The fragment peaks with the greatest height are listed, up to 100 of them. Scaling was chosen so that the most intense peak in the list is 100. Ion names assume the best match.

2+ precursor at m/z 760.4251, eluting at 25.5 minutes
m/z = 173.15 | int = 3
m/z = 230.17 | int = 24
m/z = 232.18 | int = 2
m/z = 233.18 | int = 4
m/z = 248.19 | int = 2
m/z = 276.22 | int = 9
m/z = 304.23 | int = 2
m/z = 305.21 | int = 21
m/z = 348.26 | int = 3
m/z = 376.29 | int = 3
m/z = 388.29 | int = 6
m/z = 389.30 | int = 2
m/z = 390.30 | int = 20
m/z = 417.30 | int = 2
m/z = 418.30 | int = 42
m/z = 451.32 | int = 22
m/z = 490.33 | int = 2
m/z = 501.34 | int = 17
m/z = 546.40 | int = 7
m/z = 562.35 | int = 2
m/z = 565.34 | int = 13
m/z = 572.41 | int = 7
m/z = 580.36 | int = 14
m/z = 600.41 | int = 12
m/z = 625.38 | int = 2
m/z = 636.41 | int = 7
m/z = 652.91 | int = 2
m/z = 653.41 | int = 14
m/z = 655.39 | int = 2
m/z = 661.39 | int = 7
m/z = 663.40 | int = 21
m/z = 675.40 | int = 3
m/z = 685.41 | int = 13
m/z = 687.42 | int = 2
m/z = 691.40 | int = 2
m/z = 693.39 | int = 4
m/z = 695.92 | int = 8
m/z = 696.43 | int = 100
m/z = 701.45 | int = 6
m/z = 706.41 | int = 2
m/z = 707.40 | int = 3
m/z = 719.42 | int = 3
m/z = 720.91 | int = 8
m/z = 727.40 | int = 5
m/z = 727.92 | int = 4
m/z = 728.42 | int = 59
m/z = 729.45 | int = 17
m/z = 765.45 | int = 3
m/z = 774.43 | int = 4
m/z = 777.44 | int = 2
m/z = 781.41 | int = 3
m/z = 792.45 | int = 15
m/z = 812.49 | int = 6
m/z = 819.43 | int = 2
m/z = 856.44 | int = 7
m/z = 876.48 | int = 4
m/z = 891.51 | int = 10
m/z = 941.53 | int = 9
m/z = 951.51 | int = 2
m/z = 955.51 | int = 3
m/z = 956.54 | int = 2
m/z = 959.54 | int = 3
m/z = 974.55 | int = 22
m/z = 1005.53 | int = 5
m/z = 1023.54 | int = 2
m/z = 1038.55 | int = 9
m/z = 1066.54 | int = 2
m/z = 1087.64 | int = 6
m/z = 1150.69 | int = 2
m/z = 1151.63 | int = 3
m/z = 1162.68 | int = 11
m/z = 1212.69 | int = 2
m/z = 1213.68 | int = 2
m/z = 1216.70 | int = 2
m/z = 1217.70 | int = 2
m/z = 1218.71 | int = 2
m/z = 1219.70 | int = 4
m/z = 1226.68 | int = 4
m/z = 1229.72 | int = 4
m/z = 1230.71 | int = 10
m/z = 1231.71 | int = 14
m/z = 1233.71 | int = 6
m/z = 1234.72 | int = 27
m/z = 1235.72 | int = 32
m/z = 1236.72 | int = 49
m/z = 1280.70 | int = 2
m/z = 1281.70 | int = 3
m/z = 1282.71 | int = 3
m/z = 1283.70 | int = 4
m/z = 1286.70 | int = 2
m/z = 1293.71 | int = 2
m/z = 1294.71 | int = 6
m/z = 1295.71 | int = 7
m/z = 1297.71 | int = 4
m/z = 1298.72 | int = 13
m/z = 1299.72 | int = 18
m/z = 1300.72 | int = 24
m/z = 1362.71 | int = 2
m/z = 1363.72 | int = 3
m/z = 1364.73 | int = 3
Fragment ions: 451.32 = y1 +K(tmtpro), 580.36 = y2 +E, 727.40 = y3 +M(ox), 856.44 = y4 +E, 955.51 = y5 +V, 418.30 = b1 +(tmtpro)-L, 565.34 = b2 +M(ox), 562.35 = y2-H2O, 663.40 = y3-CH4SO, 792.45 = y4-CH4SO, 891.51 = y5-CH4SO, 1038.55 = y6-CH4SO, 501.34 = b2-CH4SO, 600.41 = b3-CH4SO, 729.45 = b4-CH4SO, 876.48 = b5-CH4SO, 1005.53 = b6-CH4SO, 390.30 = a1, 636.41 = a3, 728.42 = p-CH4SO++, 305.21 = whole tag
Interpretation: (tmtpro)-LM(ox)VEM(ox)EK(tmtpro) [0.90]
Molecular formula: C53[13C]14H116N10[15N]4O20S2; Theoretical neutral mass: 1518.8283 Da; Explained intensity: 35%; Protein match: Creatine kinase M-type (Ckm, P07310); Organism: Mus musculus; Precursor neutral mass: 1518.836 Da; Order not fixed by the main ion series: none

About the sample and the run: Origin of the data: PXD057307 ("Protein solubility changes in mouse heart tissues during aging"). The sample derives from Mus musculus. Conditions of this sample: material: heart tissue; fraction: 31. Proteolytic enzyme: trypsin. Spectra were acquired by HCD fragmentation; the instrument was Q Exactive HF.